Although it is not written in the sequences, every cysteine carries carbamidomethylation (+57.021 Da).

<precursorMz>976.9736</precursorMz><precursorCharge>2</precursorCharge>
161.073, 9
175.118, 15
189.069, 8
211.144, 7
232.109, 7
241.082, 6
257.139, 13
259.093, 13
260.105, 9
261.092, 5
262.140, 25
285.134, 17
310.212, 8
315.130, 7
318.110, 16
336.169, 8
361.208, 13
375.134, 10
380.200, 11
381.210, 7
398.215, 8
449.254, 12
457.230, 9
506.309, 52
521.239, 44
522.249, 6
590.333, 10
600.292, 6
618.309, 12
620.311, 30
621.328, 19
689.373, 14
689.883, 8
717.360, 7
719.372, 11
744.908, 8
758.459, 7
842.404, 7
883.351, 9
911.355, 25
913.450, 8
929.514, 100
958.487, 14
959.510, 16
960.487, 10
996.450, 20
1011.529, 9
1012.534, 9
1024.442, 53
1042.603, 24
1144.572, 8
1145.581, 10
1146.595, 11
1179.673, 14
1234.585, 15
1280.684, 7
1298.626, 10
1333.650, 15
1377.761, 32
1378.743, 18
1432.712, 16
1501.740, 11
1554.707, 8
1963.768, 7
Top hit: GMEEEPTHLPLVVCVDK
Confidence: 0.99
Modified residues: only the fixed ones
Elemental formula: C84H137N21O28S2
Calculated monoisotopic mass: 1951.9383 Da
Error: -2.9 ppm
Share of listed intensity explained: 62%
Cleavages seen: 12 of 16
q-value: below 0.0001
Protein match: ATP-binding cassette sub-family A member 2 (ABCA2, Q9BZC7)
Measured neutral mass: 1951.933 Da
Order taken from the database: G1-M2, P10-L11, D16-K17
Annotated peaks: y(2) 262.140, y(3) 361.208, y(4) 521.239, y(5) 620.311, y(6) 719.372, y(8) 929.514, y(9) 1042.603, y(10) 1179.673, y(10) 2+ 590.333, y(11) 1280.684, y(12) 1377.761, y(12) 2+ 689.373, b(2) 189.069, b(3) 318.110, b(8) 911.355, b(9) 1024.442, b(11) 1234.585, b(12) 1333.650, b(13) 1432.712, y(13)-H2O 2+ 744.908, a(2) 161.073, a(9) 996.450, internal LP 211.144, internal VC-CO 232.109, internal EE-H2O 241.082, internal EE 259.093, internal VC 260.105, internal ME 261.092, internal PLV 310.212, internal PTH 336.169, internal CVD 375.134, internal PTHL 449.254

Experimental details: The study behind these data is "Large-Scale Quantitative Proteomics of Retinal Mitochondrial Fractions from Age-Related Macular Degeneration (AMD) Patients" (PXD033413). This sample is of Homo sapiens origin. Conditions of this sample: material: retinal pigment epithelium, organelle-enriched fraction; clinical group: no AMD (Minnesota Grading System stage 1). The protein sample was treated with trypsin for digestion. Instrument: Orbitrap Fusion Lumos.